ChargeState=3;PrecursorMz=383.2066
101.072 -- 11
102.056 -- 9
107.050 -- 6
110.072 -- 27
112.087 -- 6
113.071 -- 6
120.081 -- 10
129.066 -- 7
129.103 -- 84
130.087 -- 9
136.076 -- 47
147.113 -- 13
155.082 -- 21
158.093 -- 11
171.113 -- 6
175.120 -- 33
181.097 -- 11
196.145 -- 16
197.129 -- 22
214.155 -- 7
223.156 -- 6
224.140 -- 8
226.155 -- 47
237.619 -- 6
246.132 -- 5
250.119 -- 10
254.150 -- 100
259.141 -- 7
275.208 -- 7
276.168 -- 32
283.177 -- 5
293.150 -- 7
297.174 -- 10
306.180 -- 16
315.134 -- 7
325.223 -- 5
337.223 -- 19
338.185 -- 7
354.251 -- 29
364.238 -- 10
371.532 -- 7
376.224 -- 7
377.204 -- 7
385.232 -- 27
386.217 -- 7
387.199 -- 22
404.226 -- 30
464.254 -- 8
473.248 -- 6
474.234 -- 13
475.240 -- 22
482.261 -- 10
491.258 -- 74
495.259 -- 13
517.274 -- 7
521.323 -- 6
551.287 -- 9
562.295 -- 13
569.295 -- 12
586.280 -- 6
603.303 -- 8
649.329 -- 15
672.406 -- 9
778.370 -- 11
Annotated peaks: 175.12 (y1) | 276.17 (y2) | 404.23 (y3) | 491.26 (y4) | 246.13 (y4++) | 562.30 (y5) | 649.33 (y6) | 778.37 (y7) | 158.09 (y1-NH3) | 259.14 (y2-NH3) | 386.22 (y3-H2O) | 387.20 (y3-NH3) | 473.25 (y4-H2O) | 474.23 (y4-NH3) | 237.62 (y4-NH3++) | 224.14 (b2-H2O) | 482.26 (b4-NH3) | 569.30 (b5-NH3) | 101.07 (a1) | 214.16 (a2) | 377.20 (precursor-H2O+++) | 102.06 (immonium E) | 112.09 (immonium R-NH3)
Best candidate: QIKESASQTR
Match probability: 0.99
PTMs: none | Molecular formula: C46H82N16O18 | Calculated monoisotopic mass: 1146.5993 Da | Bond coverage: 7 of 9 | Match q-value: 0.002

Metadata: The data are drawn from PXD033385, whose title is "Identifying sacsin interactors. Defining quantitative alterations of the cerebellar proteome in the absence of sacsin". Organisms in this study: Homo sapiens and Mus musculus. Sample details: strain: SH-SY5Y; material: SH-SY5Y cells differentiated into neurons; genotype: SACS knockout; treatment: anti-sacsin immunoprecipitation; extract: sacsin immunoprecipitation eluate; method: Q Exactive HF. The digesting enzyme was trypsin. Peptide fragmentation: HCD.